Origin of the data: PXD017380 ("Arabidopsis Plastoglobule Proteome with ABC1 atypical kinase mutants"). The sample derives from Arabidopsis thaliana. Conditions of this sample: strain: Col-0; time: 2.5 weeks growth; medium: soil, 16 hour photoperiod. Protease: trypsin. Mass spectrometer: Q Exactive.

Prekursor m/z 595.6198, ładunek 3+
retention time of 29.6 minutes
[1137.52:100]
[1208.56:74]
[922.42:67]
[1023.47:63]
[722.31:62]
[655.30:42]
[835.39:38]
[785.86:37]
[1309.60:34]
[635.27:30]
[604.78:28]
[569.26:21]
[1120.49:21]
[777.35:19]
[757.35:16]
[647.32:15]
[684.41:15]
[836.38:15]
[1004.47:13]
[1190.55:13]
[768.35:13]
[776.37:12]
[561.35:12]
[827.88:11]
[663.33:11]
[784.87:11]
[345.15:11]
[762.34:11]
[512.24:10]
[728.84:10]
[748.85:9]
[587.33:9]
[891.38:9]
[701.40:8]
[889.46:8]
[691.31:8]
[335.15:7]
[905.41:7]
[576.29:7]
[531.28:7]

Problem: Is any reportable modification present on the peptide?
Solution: Yes. Reportable: carbamidomethylation on C15.

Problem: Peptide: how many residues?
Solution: Residue count: 16.

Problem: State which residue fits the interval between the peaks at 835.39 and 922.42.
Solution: Gap 87.03: serine (S), residue mass 87.03.

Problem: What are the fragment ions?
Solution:
| m/z | ion |
|---|---|
| 335.15 | y2 |
| 635.27 | y4 |
| 722.31 | y5 |
| 835.39 | y6 |
| 922.42 | y7 |
| 1023.47 | y8 |
| 512.24 | y8(2+) |
| 1137.52 | y9 |
| 569.26 | y9(2+) |
| 1208.56 | y10 |
| 604.78 | y10(2+) |
| 1309.60 | y11 |
| 655.30 | y11(2+) |
| 728.84 | y12(2+) |
| 757.35 | y13(2+) |
| 785.86 | y14(2+) |
| 836.38 | y15(2+) |
| 905.41 | y7-17 |
| 1120.49 | y9-17 |
| 1190.55 | y10-18 |
| 748.85 | y13-17(2+) |
| 777.35 | y14-17(2+) |
| 827.88 | y15-17(2+) |

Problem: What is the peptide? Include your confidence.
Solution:
#1 LTGGFTANTSLSHYC[Carbamidomethyl]R 99%

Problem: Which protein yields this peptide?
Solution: Ribulose bisphosphate carboxylase large chain (rbcL, O03042), residues 270 to 285.

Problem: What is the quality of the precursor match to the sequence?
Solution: The mass error is +3.6 ppm, as the calculated m/z is 595.6177.